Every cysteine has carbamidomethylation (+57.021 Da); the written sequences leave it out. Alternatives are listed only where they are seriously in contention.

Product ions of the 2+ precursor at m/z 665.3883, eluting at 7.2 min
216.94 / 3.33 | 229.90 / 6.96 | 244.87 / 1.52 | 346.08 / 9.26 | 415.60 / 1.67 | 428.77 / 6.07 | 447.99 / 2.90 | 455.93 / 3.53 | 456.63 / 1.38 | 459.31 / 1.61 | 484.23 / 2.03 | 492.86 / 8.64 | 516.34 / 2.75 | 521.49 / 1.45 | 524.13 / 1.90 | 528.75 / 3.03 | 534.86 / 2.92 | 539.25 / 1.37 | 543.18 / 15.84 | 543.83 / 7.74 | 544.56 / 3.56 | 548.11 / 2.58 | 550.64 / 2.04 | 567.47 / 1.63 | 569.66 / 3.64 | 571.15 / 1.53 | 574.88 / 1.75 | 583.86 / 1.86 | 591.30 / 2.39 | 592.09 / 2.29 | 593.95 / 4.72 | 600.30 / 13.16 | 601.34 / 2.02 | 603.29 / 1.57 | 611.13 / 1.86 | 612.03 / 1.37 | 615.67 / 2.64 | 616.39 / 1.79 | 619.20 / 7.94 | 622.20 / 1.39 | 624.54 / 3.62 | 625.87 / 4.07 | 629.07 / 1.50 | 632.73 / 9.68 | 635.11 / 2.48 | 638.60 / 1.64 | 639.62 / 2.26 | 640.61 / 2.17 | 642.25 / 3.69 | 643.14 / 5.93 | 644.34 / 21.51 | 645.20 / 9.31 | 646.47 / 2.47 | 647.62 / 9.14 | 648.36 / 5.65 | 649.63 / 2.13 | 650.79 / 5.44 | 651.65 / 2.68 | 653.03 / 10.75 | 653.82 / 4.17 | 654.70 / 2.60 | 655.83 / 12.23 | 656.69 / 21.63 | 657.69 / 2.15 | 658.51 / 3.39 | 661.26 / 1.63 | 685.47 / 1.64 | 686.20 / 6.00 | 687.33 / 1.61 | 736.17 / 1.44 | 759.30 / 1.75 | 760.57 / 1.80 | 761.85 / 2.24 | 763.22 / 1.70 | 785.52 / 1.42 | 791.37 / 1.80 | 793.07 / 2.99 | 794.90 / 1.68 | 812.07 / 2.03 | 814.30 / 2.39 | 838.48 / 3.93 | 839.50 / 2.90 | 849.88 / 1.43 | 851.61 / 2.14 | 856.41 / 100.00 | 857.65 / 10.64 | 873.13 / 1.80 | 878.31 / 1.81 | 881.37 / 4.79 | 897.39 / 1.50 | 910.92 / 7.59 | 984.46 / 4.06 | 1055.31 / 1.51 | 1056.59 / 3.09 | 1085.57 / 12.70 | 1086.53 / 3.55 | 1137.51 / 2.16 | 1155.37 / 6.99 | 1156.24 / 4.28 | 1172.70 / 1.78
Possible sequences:
1. MITKPDKNKVR | very strong
Modified residues: none | Chemical formula: C57H104N18O16S | Monoisotopic mass: 1328.7598 Da | Intensity explained: 44% | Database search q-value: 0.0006 | Source protein: Large ribosomal subunit protein uL18 (rplR, A0A2T5IP88) | Protein positions: 1-11 | Organism: Trichococcus patagoniensis | Residues the ladder does not order: P5-D6, N8-K9, V10-R11
Explained peaks: 516.34 y4, 644.34 y5, 856.41 y7, 428.77 y7(2+), 984.46 y8, 492.86 y8(2+), 1085.57 y9, 600.30 y10(2+), 346.08 b3, 686.20 b6, 814.30 b7, 1056.59 b9, 838.48 y7-H2O, 1137.51 b10-H2O, 543.18 y9(2+) or a5, 645.20 y5 13C, 687.33 b6 13C, 1086.53 y9 13C

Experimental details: Source organism: Trichococcus patagoniensis. Sample details: strain: DSM 18806T; material: cells; treatment: growth at 0 °C; extract: French press lysate, in-gel tryptic digest; fraction: gel slice d. Proteins were digested with trypsin. Peptides were fragmented with CID and the spectra were recorded on LTQ Orbitrap. Fragment masses are of low resolution, good to about 0.5 m/z.